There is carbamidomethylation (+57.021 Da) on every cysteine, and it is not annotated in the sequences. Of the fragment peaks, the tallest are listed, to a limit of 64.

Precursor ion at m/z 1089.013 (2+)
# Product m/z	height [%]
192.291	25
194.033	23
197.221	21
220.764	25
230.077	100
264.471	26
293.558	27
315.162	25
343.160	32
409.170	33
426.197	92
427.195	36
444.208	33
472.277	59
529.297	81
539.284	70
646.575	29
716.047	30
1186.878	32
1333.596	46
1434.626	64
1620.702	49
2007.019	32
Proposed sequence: DNLTLWTSDMQDEVGPEVK - 0.90
Modifications: none | Bond coverage: 8 of 18 | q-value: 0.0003 | From protein: 14-3-3 domain-containing protein (LOC112276887, A9SFJ9) | Location: 230-248 | Residues whose order the peaks leave open: D1-N2, S8-V14, P16-K19
Marked peaks: b2 (230.077) | a3 (315.162) | b3 (343.160) | b4-H2O (426.197) | b4 (444.208) | y4 (472.277) | y5 (529.297) | b5-H2O (539.284) | y12 (1333.596) | y13 (1434.626) | y14 (1620.702)

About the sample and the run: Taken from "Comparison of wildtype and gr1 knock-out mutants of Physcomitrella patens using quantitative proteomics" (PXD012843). Origin (species): Physcomitrium patens. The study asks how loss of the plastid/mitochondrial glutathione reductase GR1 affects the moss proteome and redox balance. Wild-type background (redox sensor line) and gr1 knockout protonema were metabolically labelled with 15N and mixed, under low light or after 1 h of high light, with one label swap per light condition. Sample conditions: material: protonema; treatment: high light; time: 1 h; mixed genotypes: wild type background (plastid roGFP2 sensor line) and gr1 knockout. Peptides were generated by digestion with trypsin. Acquired on Q Exactive with HCD.